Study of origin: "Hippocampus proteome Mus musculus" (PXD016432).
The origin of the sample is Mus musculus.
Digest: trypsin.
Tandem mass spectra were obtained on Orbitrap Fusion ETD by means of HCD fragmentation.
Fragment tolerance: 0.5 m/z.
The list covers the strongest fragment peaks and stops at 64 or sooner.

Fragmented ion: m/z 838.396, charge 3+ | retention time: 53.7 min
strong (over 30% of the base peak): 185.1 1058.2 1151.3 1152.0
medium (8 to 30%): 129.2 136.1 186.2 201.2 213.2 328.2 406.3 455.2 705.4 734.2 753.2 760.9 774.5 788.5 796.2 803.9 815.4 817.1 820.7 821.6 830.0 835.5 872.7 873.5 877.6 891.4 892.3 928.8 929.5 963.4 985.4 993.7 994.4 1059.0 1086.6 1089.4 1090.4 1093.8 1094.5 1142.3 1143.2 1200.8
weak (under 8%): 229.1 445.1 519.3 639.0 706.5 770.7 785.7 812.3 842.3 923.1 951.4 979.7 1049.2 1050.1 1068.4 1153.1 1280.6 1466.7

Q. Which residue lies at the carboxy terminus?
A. K, that is, lysine.

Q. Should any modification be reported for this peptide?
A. Yes, this peptide has carbamidomethylation on C12 and carbamidomethylation on C19.

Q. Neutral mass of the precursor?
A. The neutral mass is 2512.166 Da, from (m/z − 1.00728) × 3.

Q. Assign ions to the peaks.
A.
129.2: y1-H2O
136.1: imm Y
185.1: a2
213.2: b2
229.1: y2-NH3
328.2: b3
406.3: y3
519.3: y4
705.4: y6
706.5: y6 M+1
734.2: y12++
812.3: b13++
815.4: y13++
872.7: y14++
891.4: y8
928.8: y15++
993.7: y16++
1049.2: y17-H2O++
1058.2: y17++
1093.8: y18++
1151.3: y19++
1200.8: y20++
1280.6: y11
1466.7: y12

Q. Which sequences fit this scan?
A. LVDAEELNYWTC[+57.0215]KGEGEIC[+57.0215]VK (confident)